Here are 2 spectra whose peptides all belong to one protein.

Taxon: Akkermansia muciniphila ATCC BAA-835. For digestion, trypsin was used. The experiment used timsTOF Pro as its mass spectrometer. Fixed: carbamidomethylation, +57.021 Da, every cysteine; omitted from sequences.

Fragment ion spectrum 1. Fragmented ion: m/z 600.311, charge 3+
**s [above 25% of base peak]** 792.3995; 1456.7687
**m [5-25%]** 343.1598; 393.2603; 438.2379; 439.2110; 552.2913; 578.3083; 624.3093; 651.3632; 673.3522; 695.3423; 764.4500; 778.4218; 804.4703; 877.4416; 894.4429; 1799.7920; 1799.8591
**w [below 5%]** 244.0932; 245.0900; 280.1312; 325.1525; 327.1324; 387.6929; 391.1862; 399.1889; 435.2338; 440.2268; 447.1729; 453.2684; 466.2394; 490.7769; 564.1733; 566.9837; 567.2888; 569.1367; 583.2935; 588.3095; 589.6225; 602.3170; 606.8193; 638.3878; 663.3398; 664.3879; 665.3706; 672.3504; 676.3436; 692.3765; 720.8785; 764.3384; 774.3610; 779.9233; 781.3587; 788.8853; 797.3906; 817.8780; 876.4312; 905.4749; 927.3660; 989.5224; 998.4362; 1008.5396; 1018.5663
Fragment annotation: 244.0932 = b2 | 325.1525 = b3-H2O | 343.1598 = b3 | 387.6929 = y8-H2O²⁺ | 391.1862 = b7²⁺ | 438.2379 = b4-H2O | 439.2110 = b4-NH3 | 466.2394 = y4 | 567.2888 = y5 | 578.3083 = y11²⁺ | 588.3095 = b11²⁺ | 606.8193 = y12²⁺ | 624.3093 = y6 | 663.3398 = y13-H2O²⁺ | 672.3504 = y13²⁺ | 695.3423 = y7 | 764.3384 = b7-NH3 | 778.4218 = y15²⁺ | 781.3587 = b7 | 792.3995 = y8 | 876.4312 = b8-H2O | 894.4429 = b8 | 905.4749 = y9 | 989.5224 = b9-H2O | 1018.5663 = y10 | 1456.7687 = y14
Peptide candidates:
#1 ENVIMGHLIPAGTGFSR (prob. 99%)

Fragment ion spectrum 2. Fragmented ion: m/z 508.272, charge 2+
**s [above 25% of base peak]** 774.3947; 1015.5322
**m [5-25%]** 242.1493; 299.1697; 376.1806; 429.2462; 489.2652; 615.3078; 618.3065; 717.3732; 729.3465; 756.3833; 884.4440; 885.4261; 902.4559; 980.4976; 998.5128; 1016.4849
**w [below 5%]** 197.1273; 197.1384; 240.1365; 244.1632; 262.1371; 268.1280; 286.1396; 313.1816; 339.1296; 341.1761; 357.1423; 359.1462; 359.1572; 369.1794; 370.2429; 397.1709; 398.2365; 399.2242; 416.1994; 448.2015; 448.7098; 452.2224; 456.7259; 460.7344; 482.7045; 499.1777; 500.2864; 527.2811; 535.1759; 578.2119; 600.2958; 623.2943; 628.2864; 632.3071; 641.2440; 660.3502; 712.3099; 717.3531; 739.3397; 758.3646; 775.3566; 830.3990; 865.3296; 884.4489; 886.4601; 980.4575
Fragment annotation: 242.1493 = b2 | 262.1371 = y2 | 268.1280 = internal GVE-H2O | 286.1396 = internal GVE | 299.1697 = b3 | 359.1572 = y3-NH3 | 370.2429 = a4 | 376.1806 = y3 | 398.2365 = b4 | 399.2242 = internal GVEI | 489.2652 = y4 | 527.2811 = b5 | 600.2958 = y5-H2O | 618.3065 = y5 | 717.3732 = y6 | 756.3833 = y7-H2O | 774.3947 = y7 | 884.4489 = y8-H2O | 885.4261 = y8-NH3 | 902.4559 = y8 | 1015.5322 = p
Peptide candidates:
#1 LQGVEINDK (prob. 99%)

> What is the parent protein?
DNA-directed RNA polymerase subunit beta' (rpoC, B2UQY1).

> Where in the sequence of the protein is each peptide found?
LQGVEINDK (1234-1242), ENVIMGHLIPAGTGFSR (1340-1356).

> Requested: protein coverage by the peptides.
26 of 1398 amino acid residues (2%).